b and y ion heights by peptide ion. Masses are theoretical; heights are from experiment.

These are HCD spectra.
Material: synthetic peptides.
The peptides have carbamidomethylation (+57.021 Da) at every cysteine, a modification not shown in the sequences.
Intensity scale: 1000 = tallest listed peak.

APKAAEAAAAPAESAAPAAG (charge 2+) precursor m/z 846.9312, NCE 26
[
(147.08 10) [y2],
(169.10 261) [b2],
(218.11 37) [y3],
(297.19 10) [b3],
(315.17 1000) [y4],
(368.23 20) [b4],
(386.20 139) [y5],
(426.73 3) [b10++],
(439.27 27) [b5],
(457.24 10) [y6],
(475.26 5) [b11++],
(510.78 11) [b12++],
(544.27 12) [y7],
(568.31 55) [b6],
(575.30 22) [b13++],
(618.81 84) [b14++],
(639.35 84) [b7],
(654.33 135) [b15++],
(673.32 3) [y8],
(689.85 88) [b16++],
(710.38 114) [b8],
(738.38 52) [b17++],
(773.90 70) [b18++],
(781.42 195) [b9],
(809.42 42) [b19++],
(841.41 143) [y10],
(852.46 419) [b10],
(912.44 35) [y11],
(949.51 26) [b11],
(983.48 7) [y12],
(1020.55 36) [b12],
(1149.59 38) [b13],
(1236.62 33) [b14],
(1307.66 87) [b15],
(1378.70 456) [b16]
]

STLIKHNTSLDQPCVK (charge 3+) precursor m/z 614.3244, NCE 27
[
(147.11 347) [y1],
(189.09 277) [b2],
(246.18 86) [y2],
(397.73 230) [b7++],
(448.25 448) [b8++],
(491.77 255) [b9++],
(503.26 589) [y4],
(548.31 234) [b10++],
(605.82 445) [b11++],
(631.32 334) [y5],
(649.81 261) [y11++],
(669.85 380) [b12++],
(713.86 427) [y12++],
(746.35 710) [y6],
(770.40 791) [y13++],
(826.94 1000) [y14++],
(859.43 357) [y7],
(946.47 436) [y8]
]

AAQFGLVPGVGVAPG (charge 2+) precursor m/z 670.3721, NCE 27
[
(143.08 12) [b2],
(173.09 1000) [y2],
(244.13 179) [y3],
(271.14 71) [b3],
(400.22 12) [y5],
(418.21 26) [b4],
(475.23 38) [b5],
(588.31 212) [b6],
(653.36 542) [y8],
(687.38 331) [b7],
(752.43 102) [y9],
(784.44 10) [b8],
(841.46 19) [b9],
(940.53 62) [b10],
(997.55 79) [b11],
(1069.60 17) [y12],
(1096.61 39) [b12],
(1167.65 122) [b13]
]